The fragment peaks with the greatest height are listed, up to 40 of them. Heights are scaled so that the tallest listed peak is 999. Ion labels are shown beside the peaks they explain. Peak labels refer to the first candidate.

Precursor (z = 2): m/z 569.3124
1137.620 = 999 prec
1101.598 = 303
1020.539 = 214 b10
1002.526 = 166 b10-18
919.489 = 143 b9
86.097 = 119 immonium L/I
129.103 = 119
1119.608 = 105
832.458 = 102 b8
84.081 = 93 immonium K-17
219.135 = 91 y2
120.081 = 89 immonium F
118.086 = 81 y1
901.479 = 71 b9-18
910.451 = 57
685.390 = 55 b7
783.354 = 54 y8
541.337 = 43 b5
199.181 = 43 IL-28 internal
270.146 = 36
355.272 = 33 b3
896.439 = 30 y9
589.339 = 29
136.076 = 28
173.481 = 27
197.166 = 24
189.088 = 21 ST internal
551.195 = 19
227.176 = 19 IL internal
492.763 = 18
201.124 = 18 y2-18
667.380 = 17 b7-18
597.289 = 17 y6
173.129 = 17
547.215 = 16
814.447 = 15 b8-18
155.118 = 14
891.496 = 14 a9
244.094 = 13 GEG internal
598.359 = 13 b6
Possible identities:
  KILGEGSFSTV (0.99)
Formula: C51H84N12O17; Precursor error: +2.2 ppm; Order not shown by the fragments: K1-I2, G4-E5

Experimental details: This sample is of Homo sapiens origin. Experimental condition: run type: fraction series; strain: SK-N-MC expressing HLA-A*02:01; material: cells; health: Ewing sarcoma; treatment: untreated; extract: HLA class I peptides (bb7.2 immunoprecipitation); fraction: 10. The workflow contained no protease digestion step. For these measurements the instrument was Orbitrap Fusion.